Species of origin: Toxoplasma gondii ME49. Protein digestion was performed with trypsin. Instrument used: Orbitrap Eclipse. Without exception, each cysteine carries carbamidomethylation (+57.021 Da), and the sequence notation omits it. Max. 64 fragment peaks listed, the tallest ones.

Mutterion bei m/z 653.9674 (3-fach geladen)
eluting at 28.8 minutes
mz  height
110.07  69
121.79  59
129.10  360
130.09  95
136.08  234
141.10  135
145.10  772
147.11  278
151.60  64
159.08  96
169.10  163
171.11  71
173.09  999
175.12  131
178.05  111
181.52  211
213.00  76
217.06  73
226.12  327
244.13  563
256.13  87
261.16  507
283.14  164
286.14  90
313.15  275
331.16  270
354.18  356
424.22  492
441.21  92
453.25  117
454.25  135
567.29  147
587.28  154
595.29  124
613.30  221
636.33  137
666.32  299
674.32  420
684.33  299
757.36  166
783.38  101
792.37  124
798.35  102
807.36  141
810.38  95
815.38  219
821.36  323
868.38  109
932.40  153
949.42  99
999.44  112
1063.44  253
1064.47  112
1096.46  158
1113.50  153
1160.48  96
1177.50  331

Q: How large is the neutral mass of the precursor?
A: A neutral mass of 1958.880 Da follows from (m/z − 1.00728) × 3.

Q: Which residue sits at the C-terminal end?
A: Lysine (K).

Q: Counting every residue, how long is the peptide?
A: It has 19 residues.

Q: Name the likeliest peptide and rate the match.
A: TAASPAGGAVNNQM[Oxidation]SYYNK
Match confidence: 0.99

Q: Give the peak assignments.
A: y1-H2O (129.10) | y1-NH3 (130.09) | imm. Y (136.08) | internal PA-CO (141.10) | a2 (145.10) | y1 (147.11) | internal AS (159.08) | internal PA (169.10) | internal AV (171.11) | b2 (173.09) | b3-H2O (226.12) | b3 (244.13) | internal ASP (256.13) | y2 (261.16) | internal PAGG (283.14) | b4-H2O (313.15) | b4 (331.16) | internal PAGGA (354.18) | y3 (424.22) | internal PAGGAV (453.25) | y4 (587.28) | b8-H2O (595.29) | b8 (613.30) | b9-H2O (666.32) | y5 (674.32) | b9 (684.33) | y15^2 (815.38) | y6 (821.36) | y7 (949.42) | y8 (1063.44) | y9-CH4SO (1113.50) | y9-NH3 (1160.48) | y9 (1177.50)

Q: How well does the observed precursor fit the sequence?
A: The deviation from the calculated m/z of 653.9670 is +0.6 ppm.

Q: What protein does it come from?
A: mRNA export protein (TGME49_272350, A0A125YTD6), residues 8 to 26.

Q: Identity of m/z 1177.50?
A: The ion observed at m/z 1177.50 is y9. It represents the last 9 residues (NNQMSYYNK), charge 1+.